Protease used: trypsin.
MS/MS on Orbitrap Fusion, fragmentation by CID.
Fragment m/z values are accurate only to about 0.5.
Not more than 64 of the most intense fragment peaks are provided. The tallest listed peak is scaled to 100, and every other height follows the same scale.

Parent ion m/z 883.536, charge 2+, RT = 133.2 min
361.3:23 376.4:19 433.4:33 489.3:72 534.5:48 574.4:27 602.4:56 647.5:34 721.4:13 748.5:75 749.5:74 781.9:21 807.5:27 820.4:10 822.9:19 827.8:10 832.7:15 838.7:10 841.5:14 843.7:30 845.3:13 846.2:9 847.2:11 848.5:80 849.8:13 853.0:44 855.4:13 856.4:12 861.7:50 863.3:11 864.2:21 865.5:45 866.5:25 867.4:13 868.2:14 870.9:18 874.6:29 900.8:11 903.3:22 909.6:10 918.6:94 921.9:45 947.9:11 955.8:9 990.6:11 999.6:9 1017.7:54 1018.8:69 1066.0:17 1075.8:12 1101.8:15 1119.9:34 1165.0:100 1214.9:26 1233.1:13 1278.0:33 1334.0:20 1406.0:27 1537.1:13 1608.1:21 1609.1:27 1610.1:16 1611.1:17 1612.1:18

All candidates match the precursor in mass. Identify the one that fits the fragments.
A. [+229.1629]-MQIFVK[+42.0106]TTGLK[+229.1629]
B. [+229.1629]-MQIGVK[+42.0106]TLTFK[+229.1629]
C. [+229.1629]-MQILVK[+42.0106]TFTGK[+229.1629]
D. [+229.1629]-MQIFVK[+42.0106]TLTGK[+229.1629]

D
b and y ion matches: 15 for A, 8 for B, 11 for C and 19 for D.

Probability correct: 99%
Assignments:
376.4 y1
433.4 y2
534.5 y3
647.5 y4
748.5 y5
918.6 y6
1017.7 y7
1278.0 y9
1406.0 y10
361.3 b1
489.3 b2
602.4 b3
848.5 b5
1018.8 b6
574.4 a3
721.4 a4
874.6 precursor-H2O(2+)